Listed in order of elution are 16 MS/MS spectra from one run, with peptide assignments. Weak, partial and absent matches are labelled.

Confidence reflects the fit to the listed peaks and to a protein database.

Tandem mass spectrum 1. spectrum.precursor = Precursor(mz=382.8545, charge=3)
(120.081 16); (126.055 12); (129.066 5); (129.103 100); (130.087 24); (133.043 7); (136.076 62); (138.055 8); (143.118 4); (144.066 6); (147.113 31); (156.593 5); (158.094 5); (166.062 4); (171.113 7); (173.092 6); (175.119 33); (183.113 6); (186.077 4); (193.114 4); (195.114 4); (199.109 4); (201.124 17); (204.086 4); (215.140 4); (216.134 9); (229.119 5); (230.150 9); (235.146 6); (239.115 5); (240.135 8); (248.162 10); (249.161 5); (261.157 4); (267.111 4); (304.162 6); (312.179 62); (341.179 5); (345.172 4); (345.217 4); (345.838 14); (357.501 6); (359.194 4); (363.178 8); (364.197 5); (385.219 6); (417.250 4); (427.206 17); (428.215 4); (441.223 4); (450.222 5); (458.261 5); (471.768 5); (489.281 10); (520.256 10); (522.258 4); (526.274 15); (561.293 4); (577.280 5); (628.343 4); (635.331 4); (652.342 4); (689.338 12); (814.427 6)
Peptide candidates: unknown
Some peaks fit a peptide that may have been co-isolated: TKEVYVDHR [z=3] - y1 175.12, b2 230.15, y2 312.18, b3 359.19, y3 427.21, b4 458.26, y4 526.27, y5 689.34

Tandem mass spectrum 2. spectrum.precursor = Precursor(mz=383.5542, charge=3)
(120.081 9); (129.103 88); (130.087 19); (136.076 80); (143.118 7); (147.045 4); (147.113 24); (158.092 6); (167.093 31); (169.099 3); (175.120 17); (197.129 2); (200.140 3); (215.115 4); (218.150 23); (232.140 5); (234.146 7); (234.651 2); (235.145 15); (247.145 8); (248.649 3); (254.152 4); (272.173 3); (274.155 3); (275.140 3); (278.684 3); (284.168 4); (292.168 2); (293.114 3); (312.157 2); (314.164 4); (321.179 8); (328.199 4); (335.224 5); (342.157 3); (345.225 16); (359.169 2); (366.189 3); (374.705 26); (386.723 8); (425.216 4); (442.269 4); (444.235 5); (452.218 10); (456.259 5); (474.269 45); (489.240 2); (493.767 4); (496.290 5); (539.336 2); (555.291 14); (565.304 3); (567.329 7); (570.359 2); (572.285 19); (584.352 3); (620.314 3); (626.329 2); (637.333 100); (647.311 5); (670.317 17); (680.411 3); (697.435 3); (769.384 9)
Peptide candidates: {"KRVEALMSSK": "90%"}
Peaks accounted for:
y1-H2O: 129.10
y1-NH3: 130.09
y1: 147.11
y2: 234.15
b4-NH3++: 248.65
b5-NH3++: 284.17
y3: 321.18
y4: 452.22
b4-NH3: 496.29
y5: 565.30
b5-NH3: 567.33
b5: 584.35
b6-NH3: 680.41
b6: 697.44

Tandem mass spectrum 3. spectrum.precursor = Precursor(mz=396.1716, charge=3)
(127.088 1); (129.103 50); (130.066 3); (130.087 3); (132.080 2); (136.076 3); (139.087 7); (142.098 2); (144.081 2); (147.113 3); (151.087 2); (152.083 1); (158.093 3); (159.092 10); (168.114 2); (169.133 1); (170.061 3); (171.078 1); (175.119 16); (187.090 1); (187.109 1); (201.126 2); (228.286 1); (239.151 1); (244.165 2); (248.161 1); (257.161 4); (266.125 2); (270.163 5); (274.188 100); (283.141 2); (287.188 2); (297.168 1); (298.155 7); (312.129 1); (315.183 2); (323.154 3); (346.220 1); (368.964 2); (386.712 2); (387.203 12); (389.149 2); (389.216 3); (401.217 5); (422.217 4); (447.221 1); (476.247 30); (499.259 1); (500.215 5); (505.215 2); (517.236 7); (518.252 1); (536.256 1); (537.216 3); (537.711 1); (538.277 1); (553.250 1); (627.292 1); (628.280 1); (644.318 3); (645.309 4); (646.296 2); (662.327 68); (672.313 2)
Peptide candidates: unassigned

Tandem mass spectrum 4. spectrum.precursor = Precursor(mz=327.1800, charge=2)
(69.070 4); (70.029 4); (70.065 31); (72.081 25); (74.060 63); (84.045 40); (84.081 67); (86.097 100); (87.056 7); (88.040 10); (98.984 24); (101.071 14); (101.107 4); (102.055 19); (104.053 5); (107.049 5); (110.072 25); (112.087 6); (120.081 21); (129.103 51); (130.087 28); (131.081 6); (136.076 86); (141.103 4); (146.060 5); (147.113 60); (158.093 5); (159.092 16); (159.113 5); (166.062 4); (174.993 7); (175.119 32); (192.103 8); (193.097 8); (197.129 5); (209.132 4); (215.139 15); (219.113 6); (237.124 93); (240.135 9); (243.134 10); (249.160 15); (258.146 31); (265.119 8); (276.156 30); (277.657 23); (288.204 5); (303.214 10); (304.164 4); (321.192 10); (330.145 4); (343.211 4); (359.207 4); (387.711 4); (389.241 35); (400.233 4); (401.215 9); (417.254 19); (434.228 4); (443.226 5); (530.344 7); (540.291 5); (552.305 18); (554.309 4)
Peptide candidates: none found

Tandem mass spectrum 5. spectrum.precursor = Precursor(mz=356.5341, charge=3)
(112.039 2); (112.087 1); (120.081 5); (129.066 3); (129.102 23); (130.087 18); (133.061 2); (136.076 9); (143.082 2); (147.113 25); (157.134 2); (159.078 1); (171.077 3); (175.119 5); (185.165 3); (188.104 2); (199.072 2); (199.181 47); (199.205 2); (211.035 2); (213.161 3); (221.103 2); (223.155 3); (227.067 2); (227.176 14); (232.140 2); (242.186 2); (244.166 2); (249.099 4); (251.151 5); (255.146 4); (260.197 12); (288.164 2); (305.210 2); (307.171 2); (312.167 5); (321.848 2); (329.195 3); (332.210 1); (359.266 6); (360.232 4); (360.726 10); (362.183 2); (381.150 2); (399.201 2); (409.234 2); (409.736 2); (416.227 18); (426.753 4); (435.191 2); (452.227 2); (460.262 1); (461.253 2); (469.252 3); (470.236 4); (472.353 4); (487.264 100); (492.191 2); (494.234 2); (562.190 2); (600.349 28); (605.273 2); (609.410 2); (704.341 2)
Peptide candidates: {"NTDQHIVIK": "99%"}
Organism: Bombyx mori
Peaks accounted for:
y1-H2O: 129.10
y1-NH3: 130.09
y1: 147.11
a2: 188.10
b2-NH3: 199.07
y2-H2O: 242.19
y2: 260.20
y5++: 305.21
y3: 359.27
y6-NH3++: 360.73
y7++: 426.75
y4: 472.35
y5: 609.41
Likely also present: LLASGPR [z=2] - y1 175.12, b2 227.18, y3 329.20, y4 416.23, y5 487.26, y6 600.35

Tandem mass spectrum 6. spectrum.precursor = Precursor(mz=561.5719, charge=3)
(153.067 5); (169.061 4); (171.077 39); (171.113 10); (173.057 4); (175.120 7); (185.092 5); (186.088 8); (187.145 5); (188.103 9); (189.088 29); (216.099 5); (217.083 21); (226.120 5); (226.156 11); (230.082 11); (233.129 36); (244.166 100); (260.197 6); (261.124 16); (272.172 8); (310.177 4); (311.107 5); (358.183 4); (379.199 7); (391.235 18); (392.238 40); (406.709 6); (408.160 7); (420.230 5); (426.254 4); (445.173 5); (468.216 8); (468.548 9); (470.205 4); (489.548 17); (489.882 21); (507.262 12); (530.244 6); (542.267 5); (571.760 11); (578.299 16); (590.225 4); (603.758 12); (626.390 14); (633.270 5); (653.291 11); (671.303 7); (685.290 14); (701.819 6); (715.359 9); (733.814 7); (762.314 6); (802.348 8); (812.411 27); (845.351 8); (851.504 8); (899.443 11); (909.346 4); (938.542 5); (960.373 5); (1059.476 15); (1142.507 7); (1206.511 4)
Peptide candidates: {"TDPYM[Oxidation]C[Carbamidomethyl]SPHASC[Carbamidomethyl]IK": "99%"}
Organism: Bombyx mori
Peaks accounted for:
a2: 189.09
b2: 217.08
y2: 260.20
y6++: 358.18
y7++: 406.71
internal PYM[Oxidation]: 408.16
y3: 420.23
y12+++: 489.55
y12+++ isotope: 489.88
y4: 507.26
y9++: 530.24
y10-CH4SO++: 571.76
y5: 578.30
y10++: 603.76
y11-CH4SO++: 653.29
y11++: 685.29
y12-CH4SO++: 701.82
y6: 715.36
y12++: 733.81
y7: 812.41
y8: 899.44
y9: 1059.48
y10-CH4SO: 1142.51
y10: 1206.51

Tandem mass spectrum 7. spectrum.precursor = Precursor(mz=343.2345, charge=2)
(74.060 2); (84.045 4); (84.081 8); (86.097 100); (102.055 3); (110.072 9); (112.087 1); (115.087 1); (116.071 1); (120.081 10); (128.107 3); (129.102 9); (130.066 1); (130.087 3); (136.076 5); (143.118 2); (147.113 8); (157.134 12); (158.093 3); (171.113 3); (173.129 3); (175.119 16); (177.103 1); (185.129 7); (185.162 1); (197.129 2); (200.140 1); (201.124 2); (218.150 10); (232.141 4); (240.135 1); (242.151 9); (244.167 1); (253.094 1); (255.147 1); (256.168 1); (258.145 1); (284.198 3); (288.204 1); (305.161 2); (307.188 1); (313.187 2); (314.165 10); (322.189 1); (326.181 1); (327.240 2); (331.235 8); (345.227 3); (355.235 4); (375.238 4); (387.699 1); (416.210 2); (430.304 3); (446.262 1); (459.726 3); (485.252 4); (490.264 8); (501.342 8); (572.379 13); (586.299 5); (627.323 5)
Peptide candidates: {"LAAVIAK": "65%", "IAAVIAK": "30%"}
Peaks accounted for under the best match:
immonium K-NH3: 84.08
immonium L/I: 86.10
y1-H2O: 129.10
y1-NH3: 130.09
internal AV-CO: 143.12
y1: 147.11
a2: 157.13
internal AV: 171.11
b2: 185.13
y2-H2O: 200.14
y2-NH3: 201.12
y2: 218.15
internal AAV: 242.15
b3: 256.17
internal AVI: 284.20
a4: 327.24
y3: 331.24
b4: 355.24
y4: 430.30
y5: 501.34
y6: 572.38

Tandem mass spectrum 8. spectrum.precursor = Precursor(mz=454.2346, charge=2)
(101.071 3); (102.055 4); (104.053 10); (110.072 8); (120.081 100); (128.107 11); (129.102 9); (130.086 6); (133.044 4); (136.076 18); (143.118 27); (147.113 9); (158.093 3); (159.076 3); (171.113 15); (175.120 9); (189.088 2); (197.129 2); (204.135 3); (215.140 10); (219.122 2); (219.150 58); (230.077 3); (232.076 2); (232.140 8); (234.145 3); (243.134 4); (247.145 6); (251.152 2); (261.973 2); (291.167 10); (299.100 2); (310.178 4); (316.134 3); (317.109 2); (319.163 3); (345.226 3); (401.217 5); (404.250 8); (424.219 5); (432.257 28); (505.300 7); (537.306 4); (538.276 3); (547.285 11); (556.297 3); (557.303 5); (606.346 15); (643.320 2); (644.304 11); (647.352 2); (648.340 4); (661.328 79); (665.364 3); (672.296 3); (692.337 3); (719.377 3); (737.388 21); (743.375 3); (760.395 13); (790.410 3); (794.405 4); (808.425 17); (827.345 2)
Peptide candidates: unknown

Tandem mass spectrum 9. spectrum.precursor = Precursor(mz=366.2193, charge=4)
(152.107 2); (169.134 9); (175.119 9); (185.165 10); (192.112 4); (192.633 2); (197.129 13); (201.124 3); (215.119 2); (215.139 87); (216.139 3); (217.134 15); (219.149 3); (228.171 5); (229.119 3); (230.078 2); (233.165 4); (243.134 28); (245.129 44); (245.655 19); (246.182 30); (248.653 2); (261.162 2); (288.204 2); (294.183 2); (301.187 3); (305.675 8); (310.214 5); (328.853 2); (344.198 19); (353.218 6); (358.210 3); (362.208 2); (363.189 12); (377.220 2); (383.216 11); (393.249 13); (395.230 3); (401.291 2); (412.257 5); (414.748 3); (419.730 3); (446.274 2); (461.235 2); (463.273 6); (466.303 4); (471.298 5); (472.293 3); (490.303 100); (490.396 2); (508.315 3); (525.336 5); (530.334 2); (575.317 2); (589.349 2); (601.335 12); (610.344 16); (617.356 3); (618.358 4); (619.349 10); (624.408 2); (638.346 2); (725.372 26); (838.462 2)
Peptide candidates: {"SKPVIVIDGGIHAR": "99%"}
Organism: Bombyx mori
Peaks accounted for:
y1: 175.12
y3++: 192.11
y4++: 248.65
y6++: 305.68
y7++: 363.19
y3: 383.22
b4-NH3: 395.23
b4: 412.26
y8++: 419.73
b9-H2O++: 446.27
b5-NH3: 508.32
b5: 525.34
y6: 610.34
b6: 624.41
y7: 725.37
y8: 838.46

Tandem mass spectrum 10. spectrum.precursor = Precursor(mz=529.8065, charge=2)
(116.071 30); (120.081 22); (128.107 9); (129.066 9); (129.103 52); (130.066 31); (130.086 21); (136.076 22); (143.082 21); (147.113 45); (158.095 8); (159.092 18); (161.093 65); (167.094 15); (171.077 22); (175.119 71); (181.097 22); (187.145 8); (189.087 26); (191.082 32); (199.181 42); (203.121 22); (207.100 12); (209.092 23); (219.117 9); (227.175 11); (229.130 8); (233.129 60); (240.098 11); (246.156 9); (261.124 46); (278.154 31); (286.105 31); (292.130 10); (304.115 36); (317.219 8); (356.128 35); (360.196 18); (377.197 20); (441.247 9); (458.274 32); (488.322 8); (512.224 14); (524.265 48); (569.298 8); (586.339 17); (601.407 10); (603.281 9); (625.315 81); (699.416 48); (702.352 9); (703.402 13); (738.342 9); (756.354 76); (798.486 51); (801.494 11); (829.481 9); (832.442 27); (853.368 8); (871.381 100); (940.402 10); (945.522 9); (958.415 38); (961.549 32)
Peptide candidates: {"ILESGIEVAK": "80%", "something else": "20%"}
Peaks accounted for:
y1-H2O: 129.10
y1-NH3: 130.09
y1: 147.11
a2: 199.18
b2: 227.18
y3: 317.22
y7: 703.40
y8: 832.44
y9: 945.52
Likely also present: TSDMTFMAR [z=2] - y1 175.12, b2 189.09, y2 246.16, b3 304.12, y3 377.20, y4 524.27, y5 625.32, y6 756.35, y7 871.38, y8 958.42

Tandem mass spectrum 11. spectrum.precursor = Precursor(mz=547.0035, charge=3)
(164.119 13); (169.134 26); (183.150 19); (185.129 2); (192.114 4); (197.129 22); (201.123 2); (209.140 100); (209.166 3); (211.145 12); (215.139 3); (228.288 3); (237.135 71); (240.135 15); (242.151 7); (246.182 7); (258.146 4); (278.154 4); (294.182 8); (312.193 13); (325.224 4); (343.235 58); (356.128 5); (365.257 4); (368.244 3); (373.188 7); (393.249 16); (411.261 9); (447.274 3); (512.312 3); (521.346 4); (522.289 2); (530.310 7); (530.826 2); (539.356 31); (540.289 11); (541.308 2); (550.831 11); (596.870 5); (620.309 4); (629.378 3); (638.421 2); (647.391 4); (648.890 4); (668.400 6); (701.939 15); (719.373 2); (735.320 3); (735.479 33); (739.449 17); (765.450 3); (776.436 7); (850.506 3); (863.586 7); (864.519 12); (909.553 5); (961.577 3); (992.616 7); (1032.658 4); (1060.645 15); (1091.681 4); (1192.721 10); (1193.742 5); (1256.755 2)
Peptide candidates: {"HVPITVEKPVPVPVK": "99%"}
Organism: Bombyx mori
Peaks accounted for:
internal VP-CO: 169.13
internal PI-CO: 183.15
internal VP: 197.13
internal TV: 201.12
a2: 209.14
internal PI: 211.15
internal IT: 215.14
b2: 237.14
internal EK-H2O: 240.14
y2: 246.18
internal EK: 258.15
internal PVP: 294.18
internal PIT: 312.19
y3-H2O: 325.22
y3: 343.24
y7++: 368.24
internal PVPV: 393.25
internal VPIT: 411.26
b4: 447.27
b5-H2O: 530.31
y5: 539.36
b10++: 550.83
y11++: 596.87
b6-H2O: 629.38
y6: 638.42
b6: 647.39
b12++: 648.89
internal PITVEK: 668.40
y13++: 701.94
y7: 735.48
b7: 776.44
y8: 863.59
y9: 992.62
y10: 1091.68
y11: 1192.72

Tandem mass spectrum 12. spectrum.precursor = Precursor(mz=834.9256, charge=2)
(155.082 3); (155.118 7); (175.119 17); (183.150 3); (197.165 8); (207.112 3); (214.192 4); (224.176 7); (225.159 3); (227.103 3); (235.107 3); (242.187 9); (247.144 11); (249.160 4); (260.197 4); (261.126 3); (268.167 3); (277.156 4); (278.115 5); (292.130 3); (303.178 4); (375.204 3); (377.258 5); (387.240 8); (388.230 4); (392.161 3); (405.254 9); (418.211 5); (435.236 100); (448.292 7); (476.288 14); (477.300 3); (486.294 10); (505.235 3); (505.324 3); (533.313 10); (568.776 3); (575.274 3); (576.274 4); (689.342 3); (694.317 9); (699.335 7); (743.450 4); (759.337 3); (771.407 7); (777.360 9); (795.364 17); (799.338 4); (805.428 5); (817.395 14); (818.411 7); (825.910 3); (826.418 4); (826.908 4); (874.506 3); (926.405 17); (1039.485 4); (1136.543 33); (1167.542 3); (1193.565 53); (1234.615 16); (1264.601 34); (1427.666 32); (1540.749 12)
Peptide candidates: {"KLYAGPIMTGSDPYR": "99%"}
Organism: Bombyx mori
Peaks accounted for:
internal GP: 155.08
y1: 175.12
internal YA-CO: 207.11
a2: 214.19
b2-H2O: 224.18
b2-NH3: 225.16
internal YA: 235.11
b2: 242.19
internal LY-CO: 249.16
internal PY: 261.13
internal GPI: 268.17
internal LY: 277.16
internal YAG: 292.13
a3: 377.26
b3-H2O: 387.24
b3: 405.25
y3-NH3: 418.21
y3: 435.24
a4: 448.29
b4: 476.29
b5: 533.31
y10++: 568.78
y6: 694.32
b7: 743.45
y7-H2O: 777.36
y7: 795.36
prec-NH3++: 826.42
y8: 926.41
y9: 1039.49
y10: 1136.54
y11: 1193.57
b12: 1234.62
y12: 1264.60
y13: 1427.67
y14: 1540.75

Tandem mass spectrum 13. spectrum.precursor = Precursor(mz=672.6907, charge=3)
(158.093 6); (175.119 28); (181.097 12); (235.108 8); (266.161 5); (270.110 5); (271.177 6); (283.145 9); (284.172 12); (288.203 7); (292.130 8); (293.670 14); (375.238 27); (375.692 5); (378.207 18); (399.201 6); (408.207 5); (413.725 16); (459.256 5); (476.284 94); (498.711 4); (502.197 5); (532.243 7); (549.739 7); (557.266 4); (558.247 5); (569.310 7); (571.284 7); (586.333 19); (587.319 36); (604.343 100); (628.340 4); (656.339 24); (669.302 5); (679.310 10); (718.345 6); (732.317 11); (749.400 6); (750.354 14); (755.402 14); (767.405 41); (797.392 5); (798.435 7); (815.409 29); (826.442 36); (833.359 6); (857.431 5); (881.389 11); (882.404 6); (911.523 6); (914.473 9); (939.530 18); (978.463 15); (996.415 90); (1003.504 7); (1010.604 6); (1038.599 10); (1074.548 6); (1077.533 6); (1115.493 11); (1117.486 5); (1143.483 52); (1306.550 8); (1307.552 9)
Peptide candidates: {"RSEPSVVAIVYPFTADHK": "99%"}
Organism: Bombyx mori
Peaks accounted for:
y2-H2O: 266.16
y2: 284.17
b7++: 378.21
y3: 399.20
y7++: 408.21
b8++: 413.73
internal PFTAD: 532.24
b5: 557.27
y5: 571.28
a6: 628.34
b6: 656.34
internal PFTADH: 669.30
y6: 718.35
b7: 755.40
y7-H2O: 797.39
y7: 815.41
b8: 826.44
b9: 939.53
y8: 978.46
a10: 1010.60
b10: 1038.60
y9: 1077.53

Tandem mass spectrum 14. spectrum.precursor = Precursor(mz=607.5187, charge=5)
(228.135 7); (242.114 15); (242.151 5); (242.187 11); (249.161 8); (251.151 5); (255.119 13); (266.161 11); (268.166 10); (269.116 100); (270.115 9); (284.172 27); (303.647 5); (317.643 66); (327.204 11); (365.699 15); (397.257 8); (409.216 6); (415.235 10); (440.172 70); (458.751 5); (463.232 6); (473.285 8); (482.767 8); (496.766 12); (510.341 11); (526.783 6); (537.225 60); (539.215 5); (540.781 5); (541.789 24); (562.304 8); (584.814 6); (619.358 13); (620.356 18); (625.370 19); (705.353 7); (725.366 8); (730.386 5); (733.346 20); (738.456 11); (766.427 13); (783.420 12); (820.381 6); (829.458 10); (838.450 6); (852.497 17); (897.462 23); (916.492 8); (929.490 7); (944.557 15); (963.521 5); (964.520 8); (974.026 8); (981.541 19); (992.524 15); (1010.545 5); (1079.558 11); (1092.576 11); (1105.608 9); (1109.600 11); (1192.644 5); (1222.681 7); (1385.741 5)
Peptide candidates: {"MHGGGPPVSPGLPLHDVYLQENLDLLHK": "99%"}
Peaks accounted for:
internal NL: 228.14
internal SPG: 242.11
internal LQ: 242.15
internal LH: 251.15
y2-H2O: 266.16
internal PGL: 268.17
b6++: 269.12
y2: 284.17
b7++: 317.64
y3: 397.26
b5: 440.17
internal PLHD: 463.23
y4: 510.34
b6: 537.23
internal PLHDV: 562.30
y5: 625.37
a8: 705.35
internal PLHDVY: 725.37
b8: 733.35
y6: 738.46
b9: 820.38
y7: 852.50
y15-H2O++: 916.49
y8-H2O: 963.52
y8-NH3: 964.52
y16++: 974.03
y8: 981.54
y9-NH3: 1092.58
y9: 1109.60
y10: 1222.68
y11: 1385.74

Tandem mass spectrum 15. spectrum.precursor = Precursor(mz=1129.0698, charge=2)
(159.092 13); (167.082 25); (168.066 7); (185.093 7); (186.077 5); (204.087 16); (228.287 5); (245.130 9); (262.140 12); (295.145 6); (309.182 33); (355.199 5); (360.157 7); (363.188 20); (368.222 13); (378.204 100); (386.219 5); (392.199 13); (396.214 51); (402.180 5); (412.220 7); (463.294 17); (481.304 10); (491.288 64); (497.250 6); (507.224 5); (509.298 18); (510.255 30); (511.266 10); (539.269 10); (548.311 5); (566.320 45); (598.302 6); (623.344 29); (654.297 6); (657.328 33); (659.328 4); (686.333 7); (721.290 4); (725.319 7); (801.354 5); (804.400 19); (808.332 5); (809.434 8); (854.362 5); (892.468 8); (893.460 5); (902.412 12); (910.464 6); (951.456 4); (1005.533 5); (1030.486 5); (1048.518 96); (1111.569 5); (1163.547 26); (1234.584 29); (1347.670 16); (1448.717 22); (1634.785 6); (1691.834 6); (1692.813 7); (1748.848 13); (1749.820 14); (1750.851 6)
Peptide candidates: not identified

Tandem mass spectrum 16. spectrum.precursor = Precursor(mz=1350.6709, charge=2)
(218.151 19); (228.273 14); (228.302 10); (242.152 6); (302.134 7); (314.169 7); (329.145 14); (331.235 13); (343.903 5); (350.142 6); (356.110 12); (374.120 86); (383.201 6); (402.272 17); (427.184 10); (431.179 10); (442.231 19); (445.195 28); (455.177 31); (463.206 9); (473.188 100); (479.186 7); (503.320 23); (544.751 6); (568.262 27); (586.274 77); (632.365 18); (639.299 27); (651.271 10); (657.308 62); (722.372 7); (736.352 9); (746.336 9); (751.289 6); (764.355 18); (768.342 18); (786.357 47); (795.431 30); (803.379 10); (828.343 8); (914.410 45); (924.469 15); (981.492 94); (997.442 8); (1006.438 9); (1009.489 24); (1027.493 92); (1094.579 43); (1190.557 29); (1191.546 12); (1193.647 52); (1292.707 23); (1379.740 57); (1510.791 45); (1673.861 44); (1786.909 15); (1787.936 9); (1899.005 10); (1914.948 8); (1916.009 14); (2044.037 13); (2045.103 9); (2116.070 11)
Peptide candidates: unassigned

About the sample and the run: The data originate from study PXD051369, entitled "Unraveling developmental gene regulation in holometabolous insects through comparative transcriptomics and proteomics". Sample from Bombyx mori. Sample conditions: material: whole animal; time: pupa, day 3 post-pupation; stage: pupa. The proteins had been digested by trypsin. Instrument: Orbitrap Exploris 480; fragmentation: HCD.